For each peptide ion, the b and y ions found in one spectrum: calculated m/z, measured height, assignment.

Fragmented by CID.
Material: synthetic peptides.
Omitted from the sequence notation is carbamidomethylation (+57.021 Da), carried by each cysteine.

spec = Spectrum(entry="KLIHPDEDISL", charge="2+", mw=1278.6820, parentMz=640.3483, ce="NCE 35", mz_values=[219.134,242.186,295.195,332.218,352.708,355.270,417.229,447.245,463.217,474.743,492.329,531.285,574.801,576.288,576.301,589.382,691.314,704.409,788.367,833.452,925.426,948.479,1038.510,1061.563,1148.595,1151.594], intensity_values=[15,1,1,2,1,8,1,1,1,27,57,63,100,3,3,1,1,6,45,4,16,17,2,42,3,3], assignment=["y2","b2","b5++","y3","b6++","b3","b7++","y4","y8++","b8++","b4","b9++","b10++","y5","y10++","b5","y6","b6","y7","b7","y8","b8","y9","b9","b10","y10"])

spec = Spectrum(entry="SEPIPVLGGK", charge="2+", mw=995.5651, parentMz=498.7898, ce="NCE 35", mz_values=[147.113,204.134,217.082,237.158,261.156,285.684,314.135,342.226,374.240,390.753,427.219,455.274,473.308,524.271,570.361,623.340,683.445,736.424,780.498,793.445,850.467,909.540], intensity_values=[1,1,14,1,1,1,1,1,1,100,4,1,1,1,16,1,1,1,46,1,1,1], assignment=["y1","y2","b2","y5++","y3","y6++","b3","y7++","y4","y8++","b4","y9++","y5","b5","y6","b6","y7","b7","y8","b8","b9","y9"])

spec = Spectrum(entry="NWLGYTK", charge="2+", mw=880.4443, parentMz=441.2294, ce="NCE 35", mz_values=[147.113,248.160,291.168,301.130,384.208,411.224,414.214,468.245,471.235,581.329,634.298,735.346,767.409], intensity_values=[1,3,1,43,7,3,20,34,1,100,4,2,3], assignment=["y1","y2","y5++","b2","y6++","y3","b3","y4","b4","y5","b5","b6","y6"])

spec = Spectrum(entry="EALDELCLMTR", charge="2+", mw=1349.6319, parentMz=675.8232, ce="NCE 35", mz_values=[201.087,276.167,314.171,397.207,407.207,429.198,519.241,520.291,558.241,575.783,611.302,671.325,680.322,793.406,831.355,922.448,944.439,1037.475,1075.480,1150.559,1176.527], intensity_values=[6,45,8,6,69,14,8,70,36,79,44,1,30,100,28,63,13,63,25,22,12], assignment=["b2","y2","b3","y6++","y3","b4","y8++","y4","b5","y9++","y10++","b6","y5","y6","b7","y7","b8","y8","b9","y9","b10"])

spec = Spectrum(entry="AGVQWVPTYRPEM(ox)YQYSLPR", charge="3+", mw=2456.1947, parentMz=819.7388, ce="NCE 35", mz_values=[272.172,318.179,356.193,382.208,385.256,463.740,472.288,537.258,542.272,579.806,628.333,635.351,641.341,650.306,728.356,738.393,763.410,766.372,839.441,860.412,908.938,911.933,958.472,993.464,1002.504,1051.512,1073.508,1142.049,1158.605,1165.075,1193.586,1202.551,1299.604], intensity_values=[1,1,3,1,1,1,1,1,5,1,1,1,21,1,3,5,1,1,1,1,100,1,26,1,1,27,1,1,1,1,1,1,1], assignment=["y2","y5++","b4","y6++","y3","y7++","y4","y8++","b5","b10++","b11++","y5","b6","y10++","y11++","b7","y6","b13++","b8","y13++","y14++","b15++","y15++","b16++","b9","y16++","y8","b19++","b10","y18++","y19++","y9","y10"])

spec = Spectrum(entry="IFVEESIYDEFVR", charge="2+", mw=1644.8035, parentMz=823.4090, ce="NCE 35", mz_values=[261.160,274.187,360.228,421.256,471.240,489.271,514.756,550.298,579.277,618.313,643.799,665.325,693.333,705.345,766.867,828.389,941.473,981.493,1028.505,1096.520,1157.547,1225.562,1286.590,1372.631,1385.658,1471.699,1532.727], intensity_values=[19,10,11,29,6,16,4,61,4,26,4,75,34,28,19,35,45,17,100,12,50,14,50,11,38,14,1], assignment=["b2","y2","b3","y3","y7++","b4","y8++","y4","y9++","b5","y10++","y5","y11++","b6","y12++","y6","y7","b8","y8","b9","y9","b10","y10","b11","y11","b12","y12"])

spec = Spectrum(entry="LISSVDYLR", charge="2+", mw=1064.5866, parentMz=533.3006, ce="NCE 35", mz_values=[175.119,227.175,288.203,314.207,333.184,401.239,420.217,451.266,476.759,500.308,566.293,615.335,665.362,752.394,778.398,839.426,891.482,952.510], intensity_values=[1,22,2,3,1,1,3,3,1,7,16,2,6,8,1,100,1,1], assignment=["y1","b2","y2","b3","y5++","b4","y7++","y3","y8++","b5","y4","b6","y5","y6","b7","y7","b8","y8"])

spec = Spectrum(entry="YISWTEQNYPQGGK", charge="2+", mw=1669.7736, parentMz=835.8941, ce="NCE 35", mz_values=[261.156,277.155,364.187,382.190,389.214,446.220,486.267,510.741,550.266,561.265,649.330,651.314,654.304,697.820,754.362,763.373,780.356,891.432,908.415,1020.474,1022.458,1121.522,1185.521,1282.574,1307.601,1394.634,1410.632,1467.654,1507.718,1524.675], intensity_values=[7,5,5,1,3,1,100,1,2,4,35,5,14,44,3,26,5,30,5,34,10,52,36,1,12,27,6,3,1,2], assignment=["y3","b2","b3","y7++","y4","y8++","y5","y9++","b4","y10++","y6","b5","y11++","y12++","y13++","y7","b6","y8","b7","y9","b8","y10","b9","b10","y11","y12","b11","b12","y13","b13"])

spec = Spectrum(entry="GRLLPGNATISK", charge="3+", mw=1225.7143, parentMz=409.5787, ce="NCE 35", mz_values=[147.113,174.118,214.130,220.653,224.642,234.145,260.160,269.179,297.690,317.182,327.214,345.693,347.229,354.711,390.230,394.219,440.298,448.277,450.761,497.296,507.303,519.314,537.351,540.812,585.354,594.372,633.357,690.378,708.415,779.452,787.431,880.500], intensity_values=[5,1,2,5,3,9,6,38,38,17,6,3,33,43,100,62,95,62,3,7,1,33,1,10,1,17,12,12,5,1,6,1], assignment=["y1","y3++","b2","b4++","y4++","y2","y5++","b5++","b6++","y6++","b3","y7++","y3","b7++","b8++","y8++","b4","y4","y9++","b10++","y10++","y5","b5","b11++","y11++","b6","y6","y7","b7","b8","y8","b9"])

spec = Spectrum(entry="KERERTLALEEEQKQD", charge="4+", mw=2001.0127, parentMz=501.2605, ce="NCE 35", mz_values=[233.801,258.145,259.632,262.103,272.148,305.179,324.153,328.858,350.198,366.552,388.675,390.198,400.722,409.567,452.581,453.196,457.264,487.251,492.783,495.595,509.738,518.257,530.265,538.281,545.257,549.325,580.979,601.799,613.846,625.313,647.299,652.322,678.367,699.390,730.373,742.889,776.342,806.918,870.966,872.945,905.385,1018.469], intensity_values=[1,1,3,2,1,1,4,1,1,6,7,12,3,57,74,74,11,1,100,2,3,19,1,39,1,21,23,1,39,1,10,1,35,1,1,6,5,2,25,1,1,1], assignment=["b5+++","b2","y4++","y2","b4++","b7+++","y5++","b8+++","b5++","b9+++","y6++","y3","b6++","b10+++","b11+++","y7++","b7++","y12+++","b8++","b12+++","y8++","y4","y13+++","b13+++","y9++","b9++","b14+++","y10++","b10++","y15+++","y5","y11++","b11++","b5","y12++","b12++","y6","b13++","b14++","y14++","y7","y8"])

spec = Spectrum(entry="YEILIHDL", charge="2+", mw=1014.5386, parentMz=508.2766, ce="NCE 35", mz_values=[247.129,249.140,293.113,305.682,362.224,384.188,385.216,406.197,426.745,442.729,497.272,519.281,610.356,632.365,723.440,769.424,852.483,884.451], intensity_values=[5,1,73,1,2,19,3,23,1,8,23,8,44,7,100,6,4,2], assignment=["y2","y4++","b2","y5++","y6++","y3","b6++","b3","y7++","b7++","y4","b4","y5","b5","y6","b6","y7","b7"])

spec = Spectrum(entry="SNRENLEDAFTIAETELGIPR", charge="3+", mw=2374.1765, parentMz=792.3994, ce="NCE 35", mz_values=[244.117,272.172,301.138,342.706,358.183,385.256,393.229,442.277,457.751,487.226,515.233,555.361,588.768,601.269,639.291,673.869,684.404,695.833,709.388,714.353,731.352,785.452,843.396,846.397,910.919,914.494,944.986,958.422,967.461,985.531,995.971,1029.460,1052.513,1087.558,1098.615,1101.040,1144.579,1176.528,1199.663,1277.576,1390.660,1461.697,1532.796,1590.740,1820.830], intensity_values=[1,28,1,1,1,23,1,15,1,1,1,7,1,1,2,1,4,4,1,1,3,4,1,5,8,6,1,11,20,5,49,2,100,1,1,1,1,1,1,1,1,1,1,1,1], assignment=["b4++","y2","b5++","y6++","b3","y3","y7++","y4","y8++","b4","b9++","y5","b10++","b5","b11++","y12++","y6","b12++","y13++","b6","b13++","y7","b7","b15++","b16++","y8","y17++","b8","b17++","y9","b18++","b9","b19++","y19++","y10","b20++","y20++","b10","y11","b11","b12","b13","y14","b14","b16"])